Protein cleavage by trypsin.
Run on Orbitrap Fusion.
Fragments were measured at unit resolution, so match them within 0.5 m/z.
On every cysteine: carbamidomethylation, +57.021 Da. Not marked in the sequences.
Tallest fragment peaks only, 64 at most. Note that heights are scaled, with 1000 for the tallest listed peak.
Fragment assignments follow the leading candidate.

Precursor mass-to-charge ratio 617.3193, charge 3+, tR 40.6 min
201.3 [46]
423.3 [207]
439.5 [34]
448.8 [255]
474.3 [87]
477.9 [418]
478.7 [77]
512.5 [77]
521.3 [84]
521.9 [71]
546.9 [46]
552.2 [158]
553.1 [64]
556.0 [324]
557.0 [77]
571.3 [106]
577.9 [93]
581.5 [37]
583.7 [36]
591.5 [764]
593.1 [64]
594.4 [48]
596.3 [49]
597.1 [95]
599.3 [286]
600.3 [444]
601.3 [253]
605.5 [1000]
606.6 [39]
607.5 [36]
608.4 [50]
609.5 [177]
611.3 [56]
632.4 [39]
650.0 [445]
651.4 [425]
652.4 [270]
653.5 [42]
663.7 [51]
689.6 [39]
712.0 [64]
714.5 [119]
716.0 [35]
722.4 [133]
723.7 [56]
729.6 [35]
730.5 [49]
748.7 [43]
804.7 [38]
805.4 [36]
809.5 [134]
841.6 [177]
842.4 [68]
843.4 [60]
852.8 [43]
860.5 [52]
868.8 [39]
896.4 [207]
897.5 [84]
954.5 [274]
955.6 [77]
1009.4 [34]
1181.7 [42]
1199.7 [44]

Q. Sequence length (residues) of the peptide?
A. Its length is 16 residues.

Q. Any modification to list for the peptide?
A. No, none.

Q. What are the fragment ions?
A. 423.3 (y_3+) | 448.8 (y_8++) | 477.9 (b_8++) | 521.3 (b_9++) | 552.2 (y_4+) | 553.1 (y_4+ 13C) | 556.0 (b_10-H2O++) | 571.3 (a_5+) | 591.5 (b_11-H2O++) | 599.3 (b_5+) | 600.3 (b_11++) | 650.0 (b_12++) | 651.4 (y_5+) | 714.5 (b_13++) | 722.4 (y_6+) | 809.5 (y_7+) | 896.4 (y_8+) | 897.5 (y_8+ 13C) | 954.5 (b_8+) | 955.6 (b_8+ 13C) | 1009.4 (y_9+) | 1181.7 (b_11-H2O+) | 1199.7 (b_11+)

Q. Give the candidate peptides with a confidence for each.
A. IENLEELISSAVEFEK (confidence 99%)

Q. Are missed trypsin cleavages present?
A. It has none.

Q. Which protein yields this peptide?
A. ATP-dependent DNA helicase (pcrA, A0AAC9QUP8), residues 506 to 521.

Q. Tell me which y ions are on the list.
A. y3, y4, y5, y6, y7, y8 and y9.

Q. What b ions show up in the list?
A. b5, b8, b9, b11, b12 and b13.